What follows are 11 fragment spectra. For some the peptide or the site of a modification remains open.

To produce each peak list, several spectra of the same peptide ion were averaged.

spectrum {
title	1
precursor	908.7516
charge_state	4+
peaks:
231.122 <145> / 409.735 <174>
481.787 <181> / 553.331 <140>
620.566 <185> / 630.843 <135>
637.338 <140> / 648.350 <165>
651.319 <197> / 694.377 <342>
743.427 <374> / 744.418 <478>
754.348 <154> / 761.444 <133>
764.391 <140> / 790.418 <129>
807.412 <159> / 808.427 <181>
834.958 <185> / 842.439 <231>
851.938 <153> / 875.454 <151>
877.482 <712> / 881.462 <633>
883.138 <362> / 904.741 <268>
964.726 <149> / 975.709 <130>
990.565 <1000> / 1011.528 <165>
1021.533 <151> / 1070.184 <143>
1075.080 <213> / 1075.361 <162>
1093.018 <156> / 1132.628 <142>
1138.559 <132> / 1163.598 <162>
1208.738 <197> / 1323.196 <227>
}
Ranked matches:
1) DKNHGVILIPEGLVESIPELYALLQEIHGLHGK [90%]
Bond coverage: 8 of 32
Fragment matches: 648.350 y(6); 761.444 y(7); 881.462 y(24)+++; 651.319 b(6); 764.391 b(7); 877.482 b(8); 990.565 b(9); 637.338 b(12)++; 743.427 b(14)++; 744.418 y(7)-NH3; 851.938 y(15)-H2O++; 842.439 b(16)-H2O++

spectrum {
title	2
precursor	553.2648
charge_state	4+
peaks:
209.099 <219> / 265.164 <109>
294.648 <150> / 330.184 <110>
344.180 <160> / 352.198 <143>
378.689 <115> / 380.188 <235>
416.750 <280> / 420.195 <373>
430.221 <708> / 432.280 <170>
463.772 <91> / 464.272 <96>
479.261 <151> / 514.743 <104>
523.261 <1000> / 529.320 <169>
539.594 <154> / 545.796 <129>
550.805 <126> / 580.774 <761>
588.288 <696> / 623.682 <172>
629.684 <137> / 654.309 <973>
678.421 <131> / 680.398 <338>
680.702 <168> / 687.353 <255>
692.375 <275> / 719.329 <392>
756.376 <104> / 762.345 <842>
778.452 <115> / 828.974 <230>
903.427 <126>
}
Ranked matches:
1) AHPGGPAVSEFDWGTGDTPRR [90%]
Bond coverage: 8 of 20
Fragment matches: 529.320 y(4); 265.164 y(4)++; 430.221 y(8)++; 523.261 y(9)++; 580.774 y(10)++; 654.309 y(11)++; 762.345 y(13)++; 420.195 b(5); 588.288 b(7); 294.648 b(7)++; 687.353 b(8); 344.180 b(8)++; 903.427 b(10); 514.743 y(9)-NH3++; 756.376 b(9)-H2O; 378.689 b(9)-H2O++; 380.188 internal PGGPA; 479.261 internal PGGPAV

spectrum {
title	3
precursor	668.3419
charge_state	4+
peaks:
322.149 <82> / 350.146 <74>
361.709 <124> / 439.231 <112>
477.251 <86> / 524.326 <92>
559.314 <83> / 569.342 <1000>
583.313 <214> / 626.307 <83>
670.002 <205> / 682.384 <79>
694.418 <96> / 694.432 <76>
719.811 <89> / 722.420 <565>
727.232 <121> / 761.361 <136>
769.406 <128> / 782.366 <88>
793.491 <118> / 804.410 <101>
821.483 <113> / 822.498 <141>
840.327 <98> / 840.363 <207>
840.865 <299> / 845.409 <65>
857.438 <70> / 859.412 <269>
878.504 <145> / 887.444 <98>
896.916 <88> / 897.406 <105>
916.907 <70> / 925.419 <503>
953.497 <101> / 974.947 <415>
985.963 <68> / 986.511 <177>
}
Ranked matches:
1) (+42.01)-ARPNLKVGIC(+57.02)GEHGGEPSSVAFFAK [50%]
2) ARPNLK(+42.01)VGIC(+57.02)GEHGGEPSSVAFFAK [40%]
Fragment matches under the best match: 583.313 y(5); 682.384 y(6); 769.406 y(7); 953.497 y(9); 477.251 y(9)++; 840.363 y(16)++; 896.916 y(17)++; 925.419 y(18)++; 974.947 y(19)++; 722.420 b(6); 361.709 b(6)++; 821.483 b(7); 878.504 b(8); 859.412 b(16)++; 916.907 y(18)-NH3++; 985.963 b(19)-H2O++; 694.418 a(6); 793.491 a(7); 840.865 y(16)++ iso1; 897.406 y(17)++ iso1

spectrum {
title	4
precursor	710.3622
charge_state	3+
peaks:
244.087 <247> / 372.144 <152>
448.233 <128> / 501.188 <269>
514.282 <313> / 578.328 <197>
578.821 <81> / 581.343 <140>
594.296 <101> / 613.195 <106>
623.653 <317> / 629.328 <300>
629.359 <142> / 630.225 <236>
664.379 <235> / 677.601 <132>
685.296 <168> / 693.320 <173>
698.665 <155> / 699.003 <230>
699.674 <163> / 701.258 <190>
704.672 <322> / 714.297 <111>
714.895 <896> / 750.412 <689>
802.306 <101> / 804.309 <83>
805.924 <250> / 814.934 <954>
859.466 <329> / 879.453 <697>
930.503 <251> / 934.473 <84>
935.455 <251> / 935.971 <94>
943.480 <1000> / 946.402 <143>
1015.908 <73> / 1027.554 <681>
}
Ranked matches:
1) DQQEEATATKPAGGAIITEAK [99%]
Bond coverage: 11 of 20
Fragment matches: 448.233 y(4); 859.466 y(9); 930.503 y(10); 1027.554 y(11); 514.282 y(11)++; 578.328 y(12)++; 664.379 y(14)++; 714.895 y(15)++; 750.412 y(16)++; 814.934 y(17)++; 879.453 y(18)++; 943.480 y(19)++; 629.328 y(19)+++; 244.087 b(2); 372.144 b(3); 501.188 b(4); 630.225 b(5); 701.258 b(6); 802.306 b(7); 805.924 y(17)-H2O++; 934.473 y(19)-H2O++; 613.195 b(5)-NH3; 704.672 parent-NH3+++; 578.821 y(12)++ iso1

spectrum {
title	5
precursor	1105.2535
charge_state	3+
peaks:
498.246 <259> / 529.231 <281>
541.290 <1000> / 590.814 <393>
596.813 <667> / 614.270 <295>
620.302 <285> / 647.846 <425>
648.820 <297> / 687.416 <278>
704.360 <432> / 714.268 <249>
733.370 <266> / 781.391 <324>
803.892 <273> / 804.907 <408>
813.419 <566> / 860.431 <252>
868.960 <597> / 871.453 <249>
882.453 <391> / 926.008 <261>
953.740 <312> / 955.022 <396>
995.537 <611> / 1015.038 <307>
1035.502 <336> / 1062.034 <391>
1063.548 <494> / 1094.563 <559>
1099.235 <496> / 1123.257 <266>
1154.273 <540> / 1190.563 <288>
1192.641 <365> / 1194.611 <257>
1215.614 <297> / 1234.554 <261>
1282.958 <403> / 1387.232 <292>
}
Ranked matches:
1) AVAAEVGGLNIANDVTQLIGNTPM(+15.99)VYLNNVVK [60%]
2) something else [40%]
Fragment matches: 596.813 y(10)++; 704.360 y(12)++; 1387.232 y(26)++; 541.290 b(6); 882.453 b(10); 995.537 b(11); 1099.235 parent-H2O+++; 620.302 internal PM(+15.99)VYL

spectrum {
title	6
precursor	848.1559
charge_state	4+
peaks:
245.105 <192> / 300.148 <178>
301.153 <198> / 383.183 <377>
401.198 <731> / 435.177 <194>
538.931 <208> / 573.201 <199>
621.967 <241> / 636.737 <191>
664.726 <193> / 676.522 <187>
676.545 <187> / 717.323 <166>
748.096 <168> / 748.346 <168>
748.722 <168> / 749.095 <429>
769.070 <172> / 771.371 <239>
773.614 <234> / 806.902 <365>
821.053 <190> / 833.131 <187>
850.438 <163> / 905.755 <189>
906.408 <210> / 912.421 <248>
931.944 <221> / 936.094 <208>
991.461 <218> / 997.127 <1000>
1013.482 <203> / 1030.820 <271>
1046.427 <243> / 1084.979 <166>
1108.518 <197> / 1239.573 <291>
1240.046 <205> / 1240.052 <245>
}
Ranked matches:
1) ADITPSNNVYTSTYSYASEKPLQQDKPDEK [60%]
2) something else [40%]
Fragment matches: 771.371 y(13)++; 806.902 y(14)++; 931.944 y(16)++; 1013.482 y(17)++; 1239.573 y(21)++; 997.127 y(26)+++; 1030.820 y(27)+++; 300.148 b(3); 401.198 b(4); 912.421 b(9); 383.183 b(4)-H2O

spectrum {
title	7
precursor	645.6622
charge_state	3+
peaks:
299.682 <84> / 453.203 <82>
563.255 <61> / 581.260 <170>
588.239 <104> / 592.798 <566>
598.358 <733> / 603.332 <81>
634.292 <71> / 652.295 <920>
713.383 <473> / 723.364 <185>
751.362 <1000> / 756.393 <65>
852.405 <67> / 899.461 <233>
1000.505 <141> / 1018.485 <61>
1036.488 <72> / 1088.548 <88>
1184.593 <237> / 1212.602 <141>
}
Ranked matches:
1) DHVTQAVPSTWDPAALAR [90%]
Bond coverage: 8 of 17
Fragment matches: 598.358 y(6); 299.682 y(6)++; 713.383 y(7); 899.461 y(8); 1000.505 y(9); 1184.593 y(11); 592.798 y(11)++; 453.203 b(4); 581.260 b(5); 652.295 b(6); 751.362 b(7); 1036.488 b(10); 563.255 b(5)-H2O; 634.292 b(6)-H2O; 1018.485 b(10)-H2O; 723.364 a(7)

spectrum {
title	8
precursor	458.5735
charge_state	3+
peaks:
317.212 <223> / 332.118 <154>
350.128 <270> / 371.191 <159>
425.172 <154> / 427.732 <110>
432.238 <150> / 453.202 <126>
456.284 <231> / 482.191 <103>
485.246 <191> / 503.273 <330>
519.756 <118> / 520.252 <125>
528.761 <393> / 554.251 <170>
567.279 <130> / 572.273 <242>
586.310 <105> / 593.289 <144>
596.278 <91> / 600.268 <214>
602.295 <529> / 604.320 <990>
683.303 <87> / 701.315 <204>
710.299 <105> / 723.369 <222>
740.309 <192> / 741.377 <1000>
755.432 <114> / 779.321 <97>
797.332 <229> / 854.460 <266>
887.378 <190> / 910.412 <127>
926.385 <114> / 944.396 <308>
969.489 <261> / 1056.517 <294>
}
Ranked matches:
1) AVFSDLHTADGLK [99%]
Bond coverage: 9 of 12
Fragment matches: 317.212 y(3); 432.238 y(4); 503.273 y(5); 604.320 y(6); 741.377 y(7); 371.191 y(7)++; 854.460 y(8); 427.732 y(8)++; 969.489 y(9); 485.246 y(9)++; 1056.517 y(10); 528.761 y(10)++; 602.295 y(11)++; 586.310 y(6)-H2O; 723.369 y(7)-H2O; 519.756 y(10)-H2O++; 593.289 y(11)-H2O++; 332.118 internal FSD-H2O; 350.128 internal FSD; 425.172 internal HTAD; 453.202 internal SDLH; 520.252 y(10)-H2O++ iso1

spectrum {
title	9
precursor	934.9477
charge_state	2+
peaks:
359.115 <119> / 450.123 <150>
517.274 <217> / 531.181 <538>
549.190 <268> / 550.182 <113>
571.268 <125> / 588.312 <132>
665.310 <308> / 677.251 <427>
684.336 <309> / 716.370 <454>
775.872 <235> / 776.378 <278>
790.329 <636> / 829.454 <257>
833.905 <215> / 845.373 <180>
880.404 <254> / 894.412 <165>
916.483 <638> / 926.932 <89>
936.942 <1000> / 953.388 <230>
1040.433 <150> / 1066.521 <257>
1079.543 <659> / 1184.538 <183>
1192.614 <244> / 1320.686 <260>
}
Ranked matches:
1) DSC(+57.02)SVQIYSIQAC(+57.02)IPK [99%]
Bond coverage: 10 of 15
Fragment matches: 517.274 y(4); 588.312 y(5); 716.370 y(6); 829.454 y(7); 916.483 y(8); 1079.543 y(9); 1192.614 y(10); 1320.686 y(11); 833.905 y(14)++; 450.123 b(4); 549.190 b(5); 677.251 b(6); 790.329 b(7); 953.388 b(8); 1040.433 b(9); 531.181 b(5)-H2O

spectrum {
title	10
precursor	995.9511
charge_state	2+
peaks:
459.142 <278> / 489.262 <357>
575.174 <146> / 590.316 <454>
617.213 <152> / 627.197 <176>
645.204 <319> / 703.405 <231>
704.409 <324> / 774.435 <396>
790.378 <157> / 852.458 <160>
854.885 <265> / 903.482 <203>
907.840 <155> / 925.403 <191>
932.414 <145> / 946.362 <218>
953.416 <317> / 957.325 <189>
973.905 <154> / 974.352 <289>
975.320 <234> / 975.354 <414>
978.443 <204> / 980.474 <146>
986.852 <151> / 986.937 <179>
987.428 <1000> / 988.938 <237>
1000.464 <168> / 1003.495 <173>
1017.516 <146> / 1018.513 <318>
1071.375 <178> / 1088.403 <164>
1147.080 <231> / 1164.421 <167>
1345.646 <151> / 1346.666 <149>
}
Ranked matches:
1) DGGGGDGETDLNEALTSQVR [90%]
Bond coverage: 8 of 19
Fragment matches: 489.262 y(4); 590.316 y(5); 703.405 y(6); 774.435 y(7); 903.482 y(8); 1017.516 y(9); 1346.666 y(12); 459.142 b(6); 645.204 b(8); 974.352 b(11); 1088.403 b(12); 1000.464 y(9)-NH3; 627.197 b(8)-H2O; 1071.375 b(12)-NH3; 617.213 a(8); 946.362 a(11); 986.937 parent-H2O++; 987.428 parent-NH3++

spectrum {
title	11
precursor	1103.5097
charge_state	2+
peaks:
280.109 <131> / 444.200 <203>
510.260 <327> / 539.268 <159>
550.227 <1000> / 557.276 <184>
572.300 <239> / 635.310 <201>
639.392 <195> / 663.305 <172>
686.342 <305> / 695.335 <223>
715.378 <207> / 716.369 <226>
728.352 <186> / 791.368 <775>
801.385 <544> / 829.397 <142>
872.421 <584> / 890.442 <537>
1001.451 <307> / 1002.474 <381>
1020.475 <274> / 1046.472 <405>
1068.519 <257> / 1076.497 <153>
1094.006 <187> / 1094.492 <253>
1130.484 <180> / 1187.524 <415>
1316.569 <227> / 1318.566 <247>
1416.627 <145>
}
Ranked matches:
1) C(+57.02)FLELQVEGEEAYQTFSR [99%]
Bond coverage: 10 of 17
Fragment matches: 510.260 y(4); 801.385 y(6); 872.421 y(7); 1001.451 y(8); 1130.484 y(9); 1187.524 y(10); 1316.569 y(11); 550.227 b(4); 663.305 b(5); 791.368 b(6); 890.442 b(7); 1076.497 b(9); 1002.474 b(8)-NH3; 280.109 a(2); 635.310 a(5); 1094.492 parent-H2O++

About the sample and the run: The material is from Zea mays. Ions fragmented via CID.